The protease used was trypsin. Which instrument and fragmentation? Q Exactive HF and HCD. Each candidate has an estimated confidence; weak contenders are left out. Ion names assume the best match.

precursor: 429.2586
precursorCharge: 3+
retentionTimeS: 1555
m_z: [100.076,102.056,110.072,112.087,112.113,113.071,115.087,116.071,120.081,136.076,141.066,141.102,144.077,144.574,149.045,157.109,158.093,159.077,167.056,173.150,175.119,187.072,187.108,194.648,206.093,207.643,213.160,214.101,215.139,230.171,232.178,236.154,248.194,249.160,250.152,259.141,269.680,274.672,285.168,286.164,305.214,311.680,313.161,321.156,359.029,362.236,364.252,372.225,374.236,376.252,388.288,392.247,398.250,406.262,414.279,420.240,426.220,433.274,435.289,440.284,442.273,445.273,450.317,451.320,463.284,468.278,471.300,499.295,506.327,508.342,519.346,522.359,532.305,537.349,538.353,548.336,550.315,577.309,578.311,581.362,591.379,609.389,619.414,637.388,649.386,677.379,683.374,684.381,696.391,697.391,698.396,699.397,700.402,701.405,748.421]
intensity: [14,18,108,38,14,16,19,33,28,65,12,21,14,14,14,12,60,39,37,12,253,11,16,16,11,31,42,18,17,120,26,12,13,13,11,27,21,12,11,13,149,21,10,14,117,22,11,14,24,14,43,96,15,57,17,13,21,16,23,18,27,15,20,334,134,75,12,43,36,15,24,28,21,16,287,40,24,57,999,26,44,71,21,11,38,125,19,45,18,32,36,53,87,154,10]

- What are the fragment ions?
  451.320: y1 +K(+304.21) | 538.353: y2 +S | 269.680: y2(2+) | 609.389: y3 +A | 392.247: b1 +(+304.21)-S | 463.284: b2 +A | 578.311: b3 +D | 677.379: b4 +V | 748.421: b5 +A | 591.379: y3-H2O | 445.273: b2-H2O | 364.252: a1 | 435.289: a2 | 550.315: a3 | 649.386: a4 | 141.066: int AS-H2O | 159.077: int AS | 187.072: int AD | 305.214: tag ion

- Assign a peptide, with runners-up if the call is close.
  (+304.21)-SADVASK(+304.21)
Match confidence: 95%

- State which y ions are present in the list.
  y1, y2 and y3.

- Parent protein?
  Aspartate aminotransferase, cytoplasmic isozyme 1 (ASP2, P46645), residues 269 to 275; it is shared, with other genes numbering 2.

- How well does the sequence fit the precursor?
  The calculated value is m/z 429.2584, and the resulting error is +0.4 ppm.

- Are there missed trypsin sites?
  There are none.